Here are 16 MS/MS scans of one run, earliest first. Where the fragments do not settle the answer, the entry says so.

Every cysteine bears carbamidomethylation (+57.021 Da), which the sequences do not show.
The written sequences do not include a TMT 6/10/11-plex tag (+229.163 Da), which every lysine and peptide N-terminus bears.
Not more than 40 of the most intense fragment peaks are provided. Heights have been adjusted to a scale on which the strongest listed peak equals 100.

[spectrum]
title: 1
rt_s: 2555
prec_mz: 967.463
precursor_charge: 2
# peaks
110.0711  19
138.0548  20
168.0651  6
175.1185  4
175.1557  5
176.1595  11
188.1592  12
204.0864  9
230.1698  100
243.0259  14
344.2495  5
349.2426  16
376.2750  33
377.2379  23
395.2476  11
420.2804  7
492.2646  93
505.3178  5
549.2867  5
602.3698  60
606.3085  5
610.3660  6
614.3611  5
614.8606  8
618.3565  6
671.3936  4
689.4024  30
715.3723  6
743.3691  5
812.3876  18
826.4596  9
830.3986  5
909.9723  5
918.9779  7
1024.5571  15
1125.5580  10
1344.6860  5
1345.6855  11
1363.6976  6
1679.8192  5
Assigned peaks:
376.2750: y1 +K
505.3178: y2 +E
602.3698: y3 +P
689.4024: y4 +S
826.4596: y5 +H
1024.5571: y7 +PT
377.2379: b1 +F
492.2646: b2 +N(+0.98)
549.2867: b3 +G
606.3085: b4 +G
743.3691: b5 +H
671.3936: y4-H2O
1344.6860: y11-H3PO4
812.3876: b6-H3PO4
349.2426: a1
715.3723: a5
110.0711: immonium H
230.1698: intact tag
Possible identities:
1) FN(+0.98)GGHS(+79.97)PTHSPEK	fairly confident, 90%

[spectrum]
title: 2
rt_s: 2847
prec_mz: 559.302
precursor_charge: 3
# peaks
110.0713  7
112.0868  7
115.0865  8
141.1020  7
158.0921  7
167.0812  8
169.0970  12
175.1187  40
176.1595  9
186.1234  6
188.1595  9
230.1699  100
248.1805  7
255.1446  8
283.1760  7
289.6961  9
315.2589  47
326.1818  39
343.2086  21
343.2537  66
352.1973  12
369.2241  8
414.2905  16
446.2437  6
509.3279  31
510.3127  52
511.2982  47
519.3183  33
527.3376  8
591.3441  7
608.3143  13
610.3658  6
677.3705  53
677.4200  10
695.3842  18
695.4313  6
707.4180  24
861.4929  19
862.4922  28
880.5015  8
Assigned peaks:
175.1187: y1 +R
369.2241: y3 +PP
610.3658: y6 +GAL
707.4180: y7 +P
158.0921: y1-NH3
255.1446: y2-NH3
352.1973: y3-NH3
112.0868: immonium R-NH3
230.1699: intact tag
Possible identities:
1) T(+79.97)NSLSRPGALPPR as its M+1 isotope	tentative, 50%
2) TNS(+79.97)LSRPGALPPR as its M+1 isotope	doubtful, 20%
3) TNSLS(+79.97)RPGALPPR as its M+1 isotope	doubtful, 10%
4) something unlisted	doubtful, 20%

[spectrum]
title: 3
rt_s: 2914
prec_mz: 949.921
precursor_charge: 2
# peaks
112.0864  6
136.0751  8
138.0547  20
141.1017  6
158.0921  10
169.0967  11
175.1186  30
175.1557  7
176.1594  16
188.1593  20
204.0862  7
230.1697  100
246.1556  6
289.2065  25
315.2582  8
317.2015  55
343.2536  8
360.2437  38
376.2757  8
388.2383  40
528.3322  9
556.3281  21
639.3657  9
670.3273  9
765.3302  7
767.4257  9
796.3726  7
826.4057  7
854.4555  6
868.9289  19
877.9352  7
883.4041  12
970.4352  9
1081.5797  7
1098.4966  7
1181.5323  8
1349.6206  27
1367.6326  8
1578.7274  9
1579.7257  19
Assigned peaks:
175.1186: y1 +R
246.1556: y2 +A
670.3273: y5 +FNY
317.2015: b1 +S
388.2383: b2 +A
556.3281: b4 +PA
158.0921: y1-NH3
796.3726: y7-H3PO4
883.4041: y8-H3PO4
970.4352: y9-H3PO4
1098.4966: y10-H3PO4
639.3657: b5-CH4SO
767.4257: b6-CH4SO
854.4555: b7-CH4SO
289.2065: a1
360.2437: a2
528.3322: a4
141.1017: int. AP-CO
169.0967: int. AP
112.0864: immonium R-NH3
136.0751: immonium Y
230.1697: intact tag
Possible identities:
1) SAPAM(+15.99)QSSGS(+79.97)FNYAR	fairly confident, 90%
2) SAPAM(+15.99)QSS(+79.97)GSFNYAR	doubtful, 10%

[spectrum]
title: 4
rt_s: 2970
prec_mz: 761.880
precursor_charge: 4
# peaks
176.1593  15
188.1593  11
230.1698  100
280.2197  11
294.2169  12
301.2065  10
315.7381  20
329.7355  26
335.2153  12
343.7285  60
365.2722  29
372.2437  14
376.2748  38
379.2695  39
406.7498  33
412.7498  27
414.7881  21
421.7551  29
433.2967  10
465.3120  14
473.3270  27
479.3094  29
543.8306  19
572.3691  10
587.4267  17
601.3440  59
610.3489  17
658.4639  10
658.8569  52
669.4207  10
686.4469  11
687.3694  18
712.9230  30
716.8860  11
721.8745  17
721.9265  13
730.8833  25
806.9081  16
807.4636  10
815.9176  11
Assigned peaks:
376.2748: y1 +K
686.4469: y4 +PGR
343.7285: y4++
587.4267: b1 +K
294.2169: b1++
658.4639: b2 +A
329.7355: b2++
379.2695: b3++ +V
414.7881: b4++ +A
479.3094: b5++ +E
543.8306: b6++ +E
601.3440: b7++ +D
658.8569: b8++ +N(+0.98)
687.3694: b9++ +G
730.8833: b10++ +S
572.3691: y3-NH3
669.4207: y4-NH3
335.2153: y4-NH3++
421.7551: y6-H2O++
815.9176: y14-H3PO4++
721.8745: b10-H2O++
230.1698: intact tag
Possible identities:
1) KAVAEEDN(+0.98)GSIGEET(+79.97)DSSPGRK	fairly confident, 90%

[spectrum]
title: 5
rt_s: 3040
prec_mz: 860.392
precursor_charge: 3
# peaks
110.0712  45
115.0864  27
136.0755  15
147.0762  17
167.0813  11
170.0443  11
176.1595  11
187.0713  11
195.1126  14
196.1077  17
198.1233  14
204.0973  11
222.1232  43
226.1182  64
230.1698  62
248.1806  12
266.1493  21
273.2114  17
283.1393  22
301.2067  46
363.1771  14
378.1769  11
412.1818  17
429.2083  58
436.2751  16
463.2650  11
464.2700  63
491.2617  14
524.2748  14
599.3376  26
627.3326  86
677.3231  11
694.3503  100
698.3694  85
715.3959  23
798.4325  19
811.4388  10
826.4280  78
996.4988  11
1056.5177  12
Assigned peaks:
147.0762: y1 +Q
204.0973: y2 +G
429.2083: y4 +PQ
694.3503: y7 +PPA
1056.5177: y10 +PQH
301.2067: b1 +A
464.2700: b2 +Y
627.3326: b3 +Y
698.3694: b4 +A
826.4280: b5 +Q
187.0713: y2-NH3
412.1818: y4-NH3
677.3231: y7-NH3
996.4988: b7-H3PO4
273.2114: a1
436.2751: a2
599.3376: a3
798.4325: a5
195.1126: int. PP
198.1233: int. PQ-CO
226.1182: int. PQ
266.1493: int. PPA
283.1393: int. PQG
363.1771: int. PQH
491.2617: int. PPAPQ
110.0712: immonium H
136.0755: immonium Y
230.1698: intact tag
Possible identities:
1) AYYAQTS(+79.97)PQGM(+15.99)PQHPPAPQGQ	fairly confident, 85%
2) AYYAQT(+79.97)SPQGM(+15.99)PQHPPAPQGQ	doubtful, 15%

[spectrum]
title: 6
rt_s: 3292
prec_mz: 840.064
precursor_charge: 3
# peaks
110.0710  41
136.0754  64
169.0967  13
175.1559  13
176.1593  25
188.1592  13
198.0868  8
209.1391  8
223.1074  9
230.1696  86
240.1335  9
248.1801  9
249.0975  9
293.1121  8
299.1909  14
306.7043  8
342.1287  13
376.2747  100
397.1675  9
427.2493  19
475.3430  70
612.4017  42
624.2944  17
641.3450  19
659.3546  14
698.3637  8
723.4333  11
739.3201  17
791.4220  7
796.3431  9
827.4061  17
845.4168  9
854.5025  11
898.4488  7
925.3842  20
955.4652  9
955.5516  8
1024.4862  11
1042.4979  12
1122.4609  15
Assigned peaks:
376.2747: y1 +K
475.3430: y2 +V
612.4017: y3 +H
306.7043: y3++
854.5025: y5 +NQ
955.5516: y6 +T
659.3546: b4
845.4168: b6 +GE
723.4333: y4-NH3
427.2493: b2-H2O
641.3450: b4-H2O
698.3637: b5-H2O
827.4061: b6-H2O
898.4488: b7-H2O
955.4652: b8-H2O
1042.4979: b9-H3PO4
1122.4609: b9-H2O
293.1121: int. YE
110.0710: immonium H
136.0754: immonium Y
230.1696: intact tag
Possible identities:
1) SQVN(+0.98)GEAGS(+79.97)YEMTNQHVK	fairly confident, 90%

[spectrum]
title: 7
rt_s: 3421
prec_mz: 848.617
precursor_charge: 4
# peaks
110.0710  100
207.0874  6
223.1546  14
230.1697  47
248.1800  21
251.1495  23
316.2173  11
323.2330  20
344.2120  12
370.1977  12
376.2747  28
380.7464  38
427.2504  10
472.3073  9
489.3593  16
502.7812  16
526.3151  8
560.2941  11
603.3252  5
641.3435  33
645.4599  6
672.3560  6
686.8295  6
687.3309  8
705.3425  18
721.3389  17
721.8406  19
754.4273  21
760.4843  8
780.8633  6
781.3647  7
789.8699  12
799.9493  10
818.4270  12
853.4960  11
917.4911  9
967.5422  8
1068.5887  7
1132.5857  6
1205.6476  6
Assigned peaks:
376.2747: y1 +K
489.3593: y2 +L
645.4599: y3 +R
323.2330: y3++
760.4843: y4 +D
380.7464: y4++
502.7812: y6++ +ED
560.2941: y7++ +D
344.2120: b1 +N
705.3425: b4 +M(+15.99)VD
818.4270: b5 +L
917.4911: b6 +V
1132.5857: b8 +NT
427.2504: b2-CH4SO
526.3151: b3-CH4SO
641.3435: b4-CH4SO
687.3309: b4-H2O
754.4273: b5-CH4SO
853.4960: b6-CH4SO
967.5422: b7-CH4SO
1068.5887: b8-CH4SO
1205.6476: b9-CH4SO
316.2173: a1
223.1546: int. HL-CO
251.1495: int. HL
110.0710: immonium H
230.1697: intact tag
Possible identities:
1) NM(+15.99)VDLVNTHHLHS(+79.97)S(+79.97)S(+79.97)DDEDDRLK	leaning, 75%
2) something unlisted	doubtful, 25%

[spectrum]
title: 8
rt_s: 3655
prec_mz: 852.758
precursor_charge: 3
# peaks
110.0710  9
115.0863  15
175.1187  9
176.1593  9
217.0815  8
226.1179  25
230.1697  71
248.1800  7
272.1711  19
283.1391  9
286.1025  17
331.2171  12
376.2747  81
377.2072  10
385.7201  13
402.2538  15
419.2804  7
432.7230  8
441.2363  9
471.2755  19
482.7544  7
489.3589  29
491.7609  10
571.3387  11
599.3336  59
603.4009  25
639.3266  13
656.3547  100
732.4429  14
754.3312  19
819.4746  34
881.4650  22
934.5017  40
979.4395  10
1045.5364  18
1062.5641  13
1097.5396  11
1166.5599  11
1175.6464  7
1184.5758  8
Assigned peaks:
376.2747: y1 +K
489.3589: y2 +I
603.4009: y3 +N
732.4429: y4 +E
819.4746: y5 +S
331.2171: b1 +T
402.2538: b2 +A
754.3312: b5 +S(+79.97)QG
979.4395: b7 +PQ
471.2755: b3-H3PO4
599.3336: b4-H3PO4
656.3547: b5-H3PO4
881.4650: b7-H3PO4
1097.5396: b9-H3PO4
1184.5758: b10-H3PO4
217.0815: int. TD
226.1179: int. PQ
283.1391: int. QGP
230.1697: intact tag
Possible identities:
1) TAS(+79.97)QGPQTDSVIQNSENIK as its M+1 isotope	confident, 98%

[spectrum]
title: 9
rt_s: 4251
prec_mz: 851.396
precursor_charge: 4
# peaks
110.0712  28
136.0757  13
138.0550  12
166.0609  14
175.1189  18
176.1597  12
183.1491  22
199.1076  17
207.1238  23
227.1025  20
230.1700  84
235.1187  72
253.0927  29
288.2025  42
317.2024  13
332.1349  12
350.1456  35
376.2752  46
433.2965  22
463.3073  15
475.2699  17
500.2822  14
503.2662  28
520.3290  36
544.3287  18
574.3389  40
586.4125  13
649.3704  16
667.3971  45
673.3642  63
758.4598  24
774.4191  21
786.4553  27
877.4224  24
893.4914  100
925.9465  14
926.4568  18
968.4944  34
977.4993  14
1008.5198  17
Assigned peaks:
376.2752: y1 +K
463.3073: y2 +S
520.3290: y3 +G
667.3971: y4 +F
893.4914: y6 +PE
1008.5198: y7 +D
317.2024: b1 +S
544.3287: b4 +GGL
350.1456: int. PHD
110.0712: immonium H
230.1700: intact tag
Possible identities:
1) SGGLQT(+79.97)PECLSREGS(+79.97)PIPHDPEFGSK as its M+2 isotope	tentative, 55%
2) SGGLQT(+79.97)PECLS(+79.97)REGSPIPHDPEFGSK as its M+2 isotope	doubtful, 15%
3) SGGLQ(+0.98)T(+79.97)PECLS(+79.97)REGSPIPHDPEFGSK as its M+1 isotope	doubtful, 15%

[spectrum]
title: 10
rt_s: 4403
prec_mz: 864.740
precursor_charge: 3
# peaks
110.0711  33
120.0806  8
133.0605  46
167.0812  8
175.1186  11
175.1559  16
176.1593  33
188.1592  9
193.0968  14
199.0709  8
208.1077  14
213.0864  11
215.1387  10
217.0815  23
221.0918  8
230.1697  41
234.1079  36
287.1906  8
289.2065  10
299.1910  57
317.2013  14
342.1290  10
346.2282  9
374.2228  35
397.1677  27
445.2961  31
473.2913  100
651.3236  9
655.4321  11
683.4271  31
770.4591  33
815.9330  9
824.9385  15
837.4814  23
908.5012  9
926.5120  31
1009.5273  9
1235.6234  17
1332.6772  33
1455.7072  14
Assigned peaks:
133.0605: y1 +N
234.1079: y2 +T
287.1906: b1 +G
374.2228: b2 +S
473.2913: b3 +V
683.4271: b5 +PL
770.4591: b6 +S
217.0815: y2-NH3
926.5120: b8-H3PO4
346.2282: a2
445.2961: a3
655.4321: a5
213.0864: int. PD
215.1387: int. IT
342.1290: int. PDE
651.3236: int. PPATHF
110.0711: immonium H
120.0806: immonium F
230.1697: intact tag
Possible identities:
1) GSVPLSSS(+79.97)PPATHFPDETEITN	tentative, 55%
2) GSVPLSS(+79.97)SPPATHFPDETEITN	doubtful, 25%
3) something unlisted	doubtful, 20%

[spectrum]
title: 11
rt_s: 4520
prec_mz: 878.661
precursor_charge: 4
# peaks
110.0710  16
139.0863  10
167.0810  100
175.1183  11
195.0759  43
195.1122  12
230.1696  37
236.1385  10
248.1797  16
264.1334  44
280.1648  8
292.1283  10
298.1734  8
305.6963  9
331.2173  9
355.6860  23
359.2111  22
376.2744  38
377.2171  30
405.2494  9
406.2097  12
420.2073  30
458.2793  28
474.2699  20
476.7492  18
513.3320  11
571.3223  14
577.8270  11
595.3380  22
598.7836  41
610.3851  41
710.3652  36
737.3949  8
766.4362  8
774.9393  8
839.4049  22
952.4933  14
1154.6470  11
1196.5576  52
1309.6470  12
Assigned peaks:
376.2744: y1 +K
513.3320: y2 +H
610.3851: y3 +P
305.6963: y3++
359.2111: b1 +E
458.2793: b2 +V
595.3380: b3 +H
298.1734: b3++
710.3652: b4 +D
355.6860: b4++
839.4049: b5 +E
420.2073: b5++
952.4933: b6 +L
476.7492: b6++
1196.5576: b8 +ED
598.7836: b8++
1309.6470: b9 +L
331.2173: a1
195.1122: int. PP
405.2494: int. PPPL
110.0710: immonium H
230.1696: intact tag
Possible identities:
1) EVHDELEDLPS(+79.97)PPPPLS(+79.97)PPPTTS(+79.97)PHK	tentative, 45%
2) EVHDELEDLPS(+79.97)PPPPLSPPPTT(+79.97)S(+79.97)PHK	doubtful, 10%
3) EVHDELEDLPS(+79.97)PPPPLS(+79.97)PPPTT(+79.97)SPHK	doubtful, 5%
4) EVHDELEDLPS(+79.97)PPPPLSPPPT(+79.97)TS(+79.97)PHK	doubtful, 5%
5) something unlisted	doubtful, 35%

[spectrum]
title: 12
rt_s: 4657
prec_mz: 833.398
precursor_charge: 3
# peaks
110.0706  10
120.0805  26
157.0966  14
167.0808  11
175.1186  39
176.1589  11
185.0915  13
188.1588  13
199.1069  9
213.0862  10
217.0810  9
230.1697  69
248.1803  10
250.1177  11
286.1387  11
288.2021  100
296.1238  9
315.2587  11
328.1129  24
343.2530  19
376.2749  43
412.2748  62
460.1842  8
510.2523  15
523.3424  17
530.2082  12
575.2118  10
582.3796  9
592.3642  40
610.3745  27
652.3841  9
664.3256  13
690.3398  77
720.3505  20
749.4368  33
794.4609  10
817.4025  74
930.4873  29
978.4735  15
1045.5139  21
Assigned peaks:
175.1186: y1 +R
288.2021: y2 +L
720.3505: y6
817.4025: y7 +P
930.4873: y8 +L
1045.5139: y9 +D
343.2530: b1 +L
510.2523: b2 +S(+79.97)
412.2748: b2-H3PO4
610.3745: b4-H3PO4
690.3398: b4-H2O
794.4609: b6-H3PO4
315.2587: a1
157.0966: int. PS-CO
167.0808: int. PS-H2O
185.0915: int. PS
199.1069: int. PT
217.0810: int. SE
286.1387: int. TPS
460.1842: int. PSM(+15.99)Q
530.2082: int. PSETD
575.2118: int. PSM(+15.99)QD
230.1697: intact tag
Possible identities:
1) LS(+79.97)PTPSM(+15.99)QDGLDLPSETDLR as its M+1 isotope	confident, 99%

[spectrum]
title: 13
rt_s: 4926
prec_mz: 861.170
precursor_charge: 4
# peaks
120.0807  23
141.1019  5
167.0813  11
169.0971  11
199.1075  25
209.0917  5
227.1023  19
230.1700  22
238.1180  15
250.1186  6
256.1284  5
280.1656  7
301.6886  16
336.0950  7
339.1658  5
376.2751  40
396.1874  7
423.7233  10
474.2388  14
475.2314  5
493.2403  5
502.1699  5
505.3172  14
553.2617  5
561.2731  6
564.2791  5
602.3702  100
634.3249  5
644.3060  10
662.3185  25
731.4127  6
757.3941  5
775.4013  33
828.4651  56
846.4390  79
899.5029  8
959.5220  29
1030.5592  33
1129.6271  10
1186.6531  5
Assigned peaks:
376.2751: y1 +K
505.3172: y2 +E
602.3702: y3 +P
301.6886: y3++
731.4127: y4 +E
828.4651: y5 +P
899.5029: y6 +A
474.2388: b2 +ED
561.2731: b3 +S
662.3185: b4 +T
775.4013: b5 +L
846.4390: b6 +A
959.5220: b7 +L
1030.5592: b8 +A
1129.6271: b9 +V
1186.6531: b10 +G
644.3060: b4-H2O
757.3941: b5-H2O
634.3249: a4
141.1019: int. PA-CO
169.0971: int. PA
199.1075: int. TP
209.0917: int. PE-H2O
227.1023: int. PE
238.1180: int. PSA-H2O
256.1284: int. PSA
336.0950: int. PAS(+79.97)
553.2617: int. PSAAPE
230.1700: intact tag
Possible identities:
1) EDSTLALAVGSES(+79.97)PLATPAS(+79.97)PSAAPEPEK as its M+1 isotope	doubtful, 25%
2) EDSTLALAVGSES(+79.97)PLAT(+79.97)PASPSAAPEPEK as its M+1 isotope	doubtful, 20%
3) EDSTLALAVGSESPLAT(+79.97)PAS(+79.97)PSAAPEPEK as its M+1 isotope	doubtful, 20%
4) EDSTLALAVGS(+79.97)ES(+79.97)PLATPASPSAAPEPEK as its M+1 isotope	doubtful, 5%
5) something unlisted	doubtful, 30%

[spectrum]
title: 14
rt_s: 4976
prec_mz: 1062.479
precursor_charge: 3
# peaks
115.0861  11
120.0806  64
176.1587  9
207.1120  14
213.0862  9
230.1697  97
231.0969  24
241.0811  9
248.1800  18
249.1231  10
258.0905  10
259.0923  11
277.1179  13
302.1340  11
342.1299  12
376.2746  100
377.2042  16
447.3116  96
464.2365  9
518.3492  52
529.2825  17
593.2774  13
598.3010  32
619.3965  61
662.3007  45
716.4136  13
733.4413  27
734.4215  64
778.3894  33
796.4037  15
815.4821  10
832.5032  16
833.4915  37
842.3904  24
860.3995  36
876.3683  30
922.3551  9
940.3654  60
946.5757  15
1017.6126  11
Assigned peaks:
376.2746: y1 +K
447.3116: y2 +A
518.3492: y3 +A
619.3965: y4 +T
734.4215: y5 +N(+0.98)
833.4915: y6 +V
946.5757: y7 +L
1017.6126: y8 +A
377.2042: b1 +M(+15.99)
464.2365: b2 +S
593.2774: b3 +E
716.4136: y5-H2O
815.4821: y6-H2O
529.2825: b3-CH4SO
662.3007: b4-H2O
860.3995: b6-H3PO4
940.3654: b6-H2O
213.0862: int. ET-H2O
231.0969: int. ET
241.0811: int. EE-H2O
249.1231: int. FE-CO
258.0905: int. PC
259.0923: int. EE
277.1179: int. FE
302.1340: int. TEA
120.0806: immonium F
230.1697: intact tag
Possible identities:
1) M(+15.99)SESPT(+79.97)PCSGSSFEETEALVN(+0.98)TAAK	fairly confident, 90%

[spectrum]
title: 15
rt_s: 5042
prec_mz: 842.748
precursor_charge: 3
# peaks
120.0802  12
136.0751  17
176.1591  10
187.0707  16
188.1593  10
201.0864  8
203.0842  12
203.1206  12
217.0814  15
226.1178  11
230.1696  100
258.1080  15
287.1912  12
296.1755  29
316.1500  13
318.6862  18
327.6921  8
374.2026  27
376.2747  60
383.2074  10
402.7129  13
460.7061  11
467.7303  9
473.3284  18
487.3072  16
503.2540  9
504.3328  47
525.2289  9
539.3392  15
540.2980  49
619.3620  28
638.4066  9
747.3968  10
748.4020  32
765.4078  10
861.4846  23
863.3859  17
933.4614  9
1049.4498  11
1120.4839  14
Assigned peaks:
376.2747: y1 +K
504.3328: y2 +Q
619.3620: y3 +D
748.4020: y4 +E
861.4846: y5 +L
287.1912: b1 +G
863.3859: b6
1049.4498: b8 +GE
1120.4839: b9 +A
487.3072: y2-NH3
540.2980: b4-H3PO4
765.4078: b6-H3PO4
187.0707: int. GE
201.0864: int. EA
203.0842: int. AM
217.0814: int. TD
226.1178: int. PQ
258.1080: int. GEA
316.1500: int. VTD
230.1696: intact tag
Possible identities:
1) GPSS(+79.97)PQGEAMVTDVLEDQK	leaning, 80%
2) GPS(+79.97)SPQGEAMVTDVLEDQK	doubtful, 20%

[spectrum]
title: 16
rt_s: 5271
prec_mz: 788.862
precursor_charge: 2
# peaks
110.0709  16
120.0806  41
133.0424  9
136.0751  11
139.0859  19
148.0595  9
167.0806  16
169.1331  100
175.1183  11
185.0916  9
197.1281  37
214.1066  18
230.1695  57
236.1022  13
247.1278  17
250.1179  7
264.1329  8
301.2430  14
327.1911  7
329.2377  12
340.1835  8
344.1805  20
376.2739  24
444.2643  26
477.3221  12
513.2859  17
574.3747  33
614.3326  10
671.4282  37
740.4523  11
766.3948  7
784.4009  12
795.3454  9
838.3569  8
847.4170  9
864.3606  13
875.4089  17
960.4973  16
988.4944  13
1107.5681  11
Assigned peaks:
148.0595: y1 +E
247.1278: y2 +V
344.1805: y3 +P
329.2377: b1 +V
444.2643: b2 +D
513.2859: b3-H3PO4
614.3326: b4-H3PO4
795.3454: b5-H2O
875.4089: b6-H3PO4
988.4944: b7-H3PO4
301.2430: a1
120.0806: immonium F
133.0424: immonium C(cam)
230.1695: intact tag
Possible identities:
1) VDS(+79.97)TTCLFPVE	fairly confident, 90%
2) VDST(+79.97)TCLFPVE	doubtful, 5%

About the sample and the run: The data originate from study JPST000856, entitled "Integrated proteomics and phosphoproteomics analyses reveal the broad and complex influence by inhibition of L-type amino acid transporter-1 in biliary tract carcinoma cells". This one is from Homo sapiens. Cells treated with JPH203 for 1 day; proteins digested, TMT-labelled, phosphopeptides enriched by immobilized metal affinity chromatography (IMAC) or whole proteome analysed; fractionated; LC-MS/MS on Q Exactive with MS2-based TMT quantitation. Experimental condition: strain: KKU-100; material: biliary tract cancer cells; extract: IMAC phosphopeptide enrichment. Digest: trypsin. Instrument | Q Exactive.